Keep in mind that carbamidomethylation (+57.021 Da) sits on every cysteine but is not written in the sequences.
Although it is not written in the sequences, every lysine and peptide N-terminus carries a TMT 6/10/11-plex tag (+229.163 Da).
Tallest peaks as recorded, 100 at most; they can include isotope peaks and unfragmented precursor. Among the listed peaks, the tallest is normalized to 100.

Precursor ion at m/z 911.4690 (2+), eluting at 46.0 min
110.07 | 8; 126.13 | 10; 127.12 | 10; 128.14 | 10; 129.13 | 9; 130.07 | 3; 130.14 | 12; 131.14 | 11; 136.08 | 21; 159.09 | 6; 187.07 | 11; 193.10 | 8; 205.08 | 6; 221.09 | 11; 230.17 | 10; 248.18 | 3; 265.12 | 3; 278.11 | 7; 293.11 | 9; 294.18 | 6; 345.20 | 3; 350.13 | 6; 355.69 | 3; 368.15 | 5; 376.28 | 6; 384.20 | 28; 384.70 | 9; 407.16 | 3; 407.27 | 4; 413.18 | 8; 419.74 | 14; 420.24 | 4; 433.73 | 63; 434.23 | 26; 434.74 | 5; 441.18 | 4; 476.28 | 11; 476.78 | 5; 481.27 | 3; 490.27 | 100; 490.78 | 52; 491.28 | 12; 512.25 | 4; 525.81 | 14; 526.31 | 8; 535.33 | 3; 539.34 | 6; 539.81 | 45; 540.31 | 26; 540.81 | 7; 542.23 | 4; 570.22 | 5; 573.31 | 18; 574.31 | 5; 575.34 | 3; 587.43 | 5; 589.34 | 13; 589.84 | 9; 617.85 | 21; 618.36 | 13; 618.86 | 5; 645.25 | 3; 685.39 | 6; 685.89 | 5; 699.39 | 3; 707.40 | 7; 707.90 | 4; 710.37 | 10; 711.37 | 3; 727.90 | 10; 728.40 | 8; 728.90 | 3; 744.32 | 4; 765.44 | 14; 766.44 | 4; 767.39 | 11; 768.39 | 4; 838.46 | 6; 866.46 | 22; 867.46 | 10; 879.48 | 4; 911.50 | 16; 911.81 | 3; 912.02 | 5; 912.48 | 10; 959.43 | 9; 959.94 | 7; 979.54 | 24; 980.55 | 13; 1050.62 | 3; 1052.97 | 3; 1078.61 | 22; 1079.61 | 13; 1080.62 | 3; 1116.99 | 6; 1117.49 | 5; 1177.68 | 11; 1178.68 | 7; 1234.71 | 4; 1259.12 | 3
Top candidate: DLDHGVLVVGYGYEG
Estimated confidence: 0.99
Molecular formula: C80[13C]4H125N18[15N]O26
Precursor error: +4.8 ppm
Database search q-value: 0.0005
Protein: Procathepsin L (Ctsl, P07154)
Position in protein: 273-287
Organism: Rattus norvegicus
Assignments:
* 205.08 = y2
* 368.15 = y3
* 645.25 = y6
* 744.32 = y7
* 345.20 = b1
* 573.31 = b3
* 710.37 = b4
* 767.39 = b5
* 866.46 = b6
* 979.54 = b7
* 490.27 = b7 2+
* 1078.61 = b8
* 539.81 = b8 2+
* 1177.68 = b9
* 589.34 = b9 2+
* 1234.71 = b10
* 617.85 = b10 2+
* 699.39 = b11 2+
* 727.90 = b12 2+
* 187.07 = y2-H2O
* 350.13 = y3-H2O
* 407.16 = y4-H2O
* 570.22 = y5-H2O
* 481.27 = b7-H2O 2+
* 838.46 = a6
* 1050.62 = a8
* 193.10 = GY-CO internal
* 221.09 = GY internal
* 265.12 = YE-CO internal
* 278.11 = GYG internal
* 293.11 = YE internal
* 441.18 = GYGY internal
* 110.07 = H immonium
* 136.08 = Y immonium
* 230.17 = whole tag
* 126.13 = reporter ion
* 127.12 = reporter ion
* 128.14 = reporter ion
* 129.13 = reporter ion
* 130.14 = reporter ion
* 131.14 = reporter ion
* 490.78 = b7 2+ M+1
* 491.28 = b7 2+ M+2
* 540.31 = b8 2+ M+1
* 540.81 = b8 2+ M+2
* 574.31 = b3 M+1
* 589.84 = b9 2+ M+1
* 618.36 = b10 2+ M+1
* 618.86 = b10 2+ M+2
* 711.37 = b4 M+1
* 728.40 = b12 2+ M+1
* 728.90 = b12 2+ M+2
* 768.39 = b5 M+1
* 867.46 = b6 M+1
* 980.55 = b7 M+1
* 1079.61 = b8 M+1
* 1080.62 = b8 M+2
* 1178.68 = b9 M+1

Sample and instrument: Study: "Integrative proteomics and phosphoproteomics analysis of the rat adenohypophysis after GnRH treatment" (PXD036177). The sample derives from Rattus norvegicus. The sample: material: adenohypophysis; multiplexed conditions: negative control and GnRH (gonadorelin) treated. Proteins were cut into peptides with trypsin. Data were collected with HCD fragmentation on Q Exactive HF.